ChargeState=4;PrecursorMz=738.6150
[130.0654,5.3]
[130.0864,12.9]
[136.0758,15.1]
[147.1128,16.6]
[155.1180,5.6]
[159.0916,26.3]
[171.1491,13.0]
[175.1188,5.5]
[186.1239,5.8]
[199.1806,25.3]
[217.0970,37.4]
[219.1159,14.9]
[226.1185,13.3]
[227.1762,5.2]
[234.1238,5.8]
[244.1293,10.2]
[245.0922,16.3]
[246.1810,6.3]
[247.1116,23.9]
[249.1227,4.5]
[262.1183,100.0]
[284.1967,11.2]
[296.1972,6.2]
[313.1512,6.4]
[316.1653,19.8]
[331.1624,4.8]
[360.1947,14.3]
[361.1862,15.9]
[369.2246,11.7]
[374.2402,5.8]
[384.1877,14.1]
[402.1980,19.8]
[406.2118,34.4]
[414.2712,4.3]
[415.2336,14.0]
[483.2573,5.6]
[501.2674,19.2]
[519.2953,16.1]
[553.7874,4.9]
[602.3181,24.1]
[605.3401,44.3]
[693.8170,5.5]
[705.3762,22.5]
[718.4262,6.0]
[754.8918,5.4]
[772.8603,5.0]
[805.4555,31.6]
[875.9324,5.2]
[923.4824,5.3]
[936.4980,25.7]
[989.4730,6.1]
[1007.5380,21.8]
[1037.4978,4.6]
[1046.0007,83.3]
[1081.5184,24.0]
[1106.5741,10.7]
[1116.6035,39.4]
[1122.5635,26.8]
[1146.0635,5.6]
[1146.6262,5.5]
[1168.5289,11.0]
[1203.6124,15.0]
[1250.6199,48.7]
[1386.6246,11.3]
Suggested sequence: FNVVSDKAPQDNELRDAEFAWLC[+57.0215]VK
Chance of being right: 90%
Modifications: carbamidomethylation on C23; Formula: C131H199N35O41S; Calculated monoisotopic mass: 2950.4283 Da; Precursor error: +0.9 ppm; Share of listed intensity explained: 39%; Cleavages seen: 11 of 24; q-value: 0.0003; Protein match: MGS-like domain-containing protein (KK1_038516, A0A151RCA3); Location: 472-496; Measured neutral mass: 2950.431 Da; Residues the ladder does not order: F1-N2, V4-K7, P9-D11, N12-E18, F19-A20
Annotation:
[130.0654,5.3] "unknown"
[130.0864,12.9] "y(1)-NH3"
[136.0758,15.1] "unknown"
[147.1128,16.6] "y(1)"
[155.1180,5.6] "unknown"
[159.0916,26.3] "imm. W"
[171.1491,13.0] "unknown"
[175.1188,5.5] "unknown"
[186.1239,5.8] "unknown"
[199.1806,25.3] "unknown"
[217.0970,37.4] "unknown"
[219.1159,14.9] "unknown"
[226.1185,13.3] "unknown"
[227.1762,5.2] "unknown"
[234.1238,5.8] "a(2)"
[244.1293,10.2] "unknown"
[245.0922,16.3] "b(2)-NH3"
[246.1810,6.3] "y(2)"
[247.1116,23.9] "unknown"
[249.1227,4.5] "unknown"
[262.1183,100.0] "b(2)"
[284.1967,11.2] "unknown"
[296.1972,6.2] "unknown"
[313.1512,6.4] "internal SDK-H2O"
[316.1653,19.8] "unknown"
[331.1624,4.8] "internal SDK"
[360.1947,14.3] "unknown"
[361.1862,15.9] "b(3)"
[369.2246,11.7] "unknown"
[374.2402,5.8] "unknown"
[384.1877,14.1] "unknown"
[402.1980,19.8] "internal SDKA"
[406.2118,34.4] "y(3)"
[414.2712,4.3] "unknown"
[415.2336,14.0] "unknown"
[483.2573,5.6] "unknown"
[501.2674,19.2] "unknown"
[519.2953,16.1] "y(4)"
[553.7874,4.9] "unknown"
[602.3181,24.1] "unknown"
[605.3401,44.3] "unknown"
[693.8170,5.5] "unknown"
[705.3762,22.5] "y(5)"
[718.4262,6.0] "unknown"
[754.8918,5.4] "unknown"
[772.8603,5.0] "unknown"
[805.4555,31.6] "unknown"
[875.9324,5.2] "y(14)++"
[923.4824,5.3] "y(7)"
[936.4980,25.7] "unknown"
[989.4730,6.1] "unknown"
[1007.5380,21.8] "unknown"
[1037.4978,4.6] "unknown"
[1046.0007,83.3] "y(17)++"
[1081.5184,24.0] "y(18)++"
[1106.5741,10.7] "unknown"
[1116.6035,39.4] "unknown"
[1122.5635,26.8] "unknown"
[1146.0635,5.6] "unknown"
[1146.6262,5.5] "unknown"
[1168.5289,11.0] "unknown"
[1203.6124,15.0] "unknown"
[1250.6199,48.7] "unknown"
[1386.6246,11.3] "unknown"

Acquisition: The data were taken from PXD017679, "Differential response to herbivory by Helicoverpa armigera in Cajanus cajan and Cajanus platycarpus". Sample: Cajanus cajan. Conditions of this sample: material: leaf. Enzymatic digestion was performed using trypsin. Recorded on Q Exactive HF.